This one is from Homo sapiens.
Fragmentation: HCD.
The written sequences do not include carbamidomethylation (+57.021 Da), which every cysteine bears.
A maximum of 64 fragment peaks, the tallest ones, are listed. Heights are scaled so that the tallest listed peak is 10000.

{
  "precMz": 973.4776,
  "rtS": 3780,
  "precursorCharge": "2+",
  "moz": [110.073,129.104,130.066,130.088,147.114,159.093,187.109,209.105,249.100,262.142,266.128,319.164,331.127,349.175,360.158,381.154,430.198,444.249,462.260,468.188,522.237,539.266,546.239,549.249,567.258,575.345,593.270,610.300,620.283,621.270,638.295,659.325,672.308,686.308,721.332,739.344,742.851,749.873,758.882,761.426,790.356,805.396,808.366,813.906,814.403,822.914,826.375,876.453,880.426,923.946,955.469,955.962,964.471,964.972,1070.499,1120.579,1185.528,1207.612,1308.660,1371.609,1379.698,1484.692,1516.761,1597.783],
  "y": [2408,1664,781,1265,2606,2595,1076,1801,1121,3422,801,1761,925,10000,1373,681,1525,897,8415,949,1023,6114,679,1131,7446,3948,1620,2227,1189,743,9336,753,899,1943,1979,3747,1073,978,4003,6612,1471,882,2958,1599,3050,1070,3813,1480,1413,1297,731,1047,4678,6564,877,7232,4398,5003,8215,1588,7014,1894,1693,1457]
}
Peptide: VSDQHATSPFDWLLSDK
Match confidence: high
Monoisotopic mass: 1944.9218 Da
Precursor mass error: +9.7 ppm
Backbone bonds with an ion: 15 of 16
Source protein: BMP/retinoic acid-inducible neural-specific protein 3 (BRINP3, Q76B58)
Position in protein: 35-51
Observed mass: 1944.941 Da
Order taken from the database: P9-F10
Fragment annotation:
- 147.114: y1 +K
- 262.142: y2 +D
- 349.175: y3 +S
- 462.260: y4 +L
- 575.345: y5 +L
- 761.426: y6 +W
- 876.453: y7 +D
- 1120.579: y9 +PF
- 1207.612: y10 +S
- 1308.660: y11 +T
- 1379.698: y12 +A
- 1516.761: y13 +H
- 758.882: y13^2+
- 822.914: y14^2+ +Q
- 880.426: y15^2+ +D
- 923.946: y16^2+ +S
- 187.109: b2 +VS
- 430.198: b4 +DQ
- 567.258: b5 +H
- 638.295: b6 +A
- 739.344: b7 +T
- 826.375: b8 +S
- 1070.499: b10 +PF
- 1185.528: b11 +D
- 593.270: b11^2+
- 1371.609: b12 +W
- 686.308: b12^2+
- 1484.692: b13 +L
- 742.851: b13^2+
- 1597.783: b14 +L
- 129.104: y1-H2O
- 130.088: y1-NH3
- 444.249: y4-H2O
- 749.873: y13-H2O^2+
- 813.906: y14-H2O^2+
- 814.403: y14-NH3^2+
- 549.249: b5-H2O
- 620.283: b6-H2O
- 621.270: b6-NH3
- 721.332: b7-H2O
- 808.366: b8-H2O
- 539.266: a5
- 610.300: a6
- 964.471: parent-H2O^2+
- 964.972: parent-NH3^2+
- 209.105: internal HA
- 266.128: internal QH
- 331.127: internal SDQ
- 360.158: internal PFD
- 381.154: internal DQH
- 468.188: internal SDQH
- 546.239: internal PFDW
- 659.325: internal PFDWL
- 110.073: immonium H
- 159.093: immonium W